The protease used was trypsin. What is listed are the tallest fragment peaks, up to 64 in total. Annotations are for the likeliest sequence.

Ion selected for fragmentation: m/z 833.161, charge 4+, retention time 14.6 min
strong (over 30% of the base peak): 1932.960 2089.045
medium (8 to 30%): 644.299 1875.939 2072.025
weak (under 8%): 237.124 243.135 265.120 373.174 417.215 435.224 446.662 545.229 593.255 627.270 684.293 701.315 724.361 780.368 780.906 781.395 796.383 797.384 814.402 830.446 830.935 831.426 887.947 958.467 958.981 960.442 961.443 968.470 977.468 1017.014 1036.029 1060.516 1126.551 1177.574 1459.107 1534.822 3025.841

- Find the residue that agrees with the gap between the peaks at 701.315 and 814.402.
  The gap amounts to 113.087; the matching residue is leucine or isoleucine (L/I) at residue mass 113.084.

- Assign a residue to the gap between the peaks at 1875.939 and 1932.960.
  That is a gap of 57.021, so it matches glycine (G) (residue mass 57.021).

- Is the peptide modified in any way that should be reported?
  Nope.

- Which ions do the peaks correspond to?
  - 237.124: internal YT-28
- 265.120: internal YT
- 373.174: internal VGTD
- 417.215: y3
- 435.224: internal GLYT
- 545.229: b5
- 627.270: b6-17
- 644.299: b6
- 684.293: b7-17
- 701.315: b7
- 724.361: y11(2+)
- 780.906: y12(2+)
- 781.395: y12(2+) iso1
- 796.383: b8-18
- 797.384: b8-17
- 814.402: b8
- 830.446: y13(2+)
- 830.935: y13(2+) iso1
- 831.426: y13(2+) iso2
- 887.947: y14(2+)
- 958.467: y16-17(2+)
- 958.981: y16-17(2+) iso1
- 960.442: b9-17
- 977.468: b9
- 1036.029: y18-18(2+)
- 1060.516: b10-18
- 1126.551: y19(2+)
- 1875.939: y15
- 1932.960: y16
- 2072.025: y18-17
- 2089.045: y18

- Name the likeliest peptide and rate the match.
  - STQNNVGLYTYGVGTDVLYNIFSRSYQNR, 0.99